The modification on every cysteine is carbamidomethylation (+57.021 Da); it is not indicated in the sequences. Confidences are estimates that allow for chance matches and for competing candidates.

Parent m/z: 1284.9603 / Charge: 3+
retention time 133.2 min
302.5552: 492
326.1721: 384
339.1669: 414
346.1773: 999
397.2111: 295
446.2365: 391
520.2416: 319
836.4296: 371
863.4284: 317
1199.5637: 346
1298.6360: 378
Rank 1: VTYSSPEVASVGVTEAAAAAEHGADAIVAYEYNLAGNGK
Estimated probability: 60%
Could also be: none of these (40%)
Precursor neutral mass: 3851.859 Da
Peak annotations:
y_5	446.2365
y_8	836.4296
y_11	1199.5637
y_12	1298.6360
b_8	863.4284
b_3-H2O	346.1773
b_5-H2O	520.2416
int(PEV)	326.1721
int(PEVA)	397.2111

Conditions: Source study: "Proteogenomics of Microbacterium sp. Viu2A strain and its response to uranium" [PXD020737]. Sample source (organism): Microbacterium sp. Sample conditions: strain: Viu2A. Proteins were digested with trypsin. Analysis was carried out on Q Exactive HF.